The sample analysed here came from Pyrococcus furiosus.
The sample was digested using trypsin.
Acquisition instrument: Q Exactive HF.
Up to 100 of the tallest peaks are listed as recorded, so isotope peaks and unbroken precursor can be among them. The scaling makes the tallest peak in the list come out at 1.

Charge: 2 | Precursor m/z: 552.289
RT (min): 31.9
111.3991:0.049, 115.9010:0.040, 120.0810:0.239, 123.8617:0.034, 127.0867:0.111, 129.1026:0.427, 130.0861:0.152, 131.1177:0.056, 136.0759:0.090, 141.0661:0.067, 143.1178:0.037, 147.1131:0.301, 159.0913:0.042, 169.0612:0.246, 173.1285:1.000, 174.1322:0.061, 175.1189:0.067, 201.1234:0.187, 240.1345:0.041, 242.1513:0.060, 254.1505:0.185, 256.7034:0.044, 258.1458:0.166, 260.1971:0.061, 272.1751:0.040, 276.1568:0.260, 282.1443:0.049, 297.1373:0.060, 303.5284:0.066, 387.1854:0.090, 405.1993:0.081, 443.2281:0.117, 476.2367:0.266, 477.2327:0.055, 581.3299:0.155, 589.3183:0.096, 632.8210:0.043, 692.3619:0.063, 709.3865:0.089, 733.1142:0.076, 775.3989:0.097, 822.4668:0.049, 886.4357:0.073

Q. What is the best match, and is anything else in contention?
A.
1. SLQWIAEEK (firm)

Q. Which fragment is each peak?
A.
- 147.1131: y1
- 276.1568: y2
- 405.1993: y3
- 476.2367: y4
- 589.3183: y5
- 775.3989: y6
- 201.1234: b2
- 129.1026: y1-H2O
- 130.0861: y1-NH3
- 258.1458: y2-H2O
- 387.1854: y3-H2O
- 886.4357: y7-NH3
- 443.2281: y7-H2O++
- 173.1285: a2
- 242.1513: internal-LQ
- 159.0913: immonium W
- 174.1322: a2 iso1

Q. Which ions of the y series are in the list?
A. y1, y2, y3, y4, y5 and y6.

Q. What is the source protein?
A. Large ribosomal subunit protein eL15 (rpl15e, Q8U2F9), residues 95 to 103.

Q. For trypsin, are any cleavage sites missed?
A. Missed sites: 0.

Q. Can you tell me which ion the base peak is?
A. Identity of m/z 173.1285: a2 - the first 2 residues (SL), charge 1+, minus CO.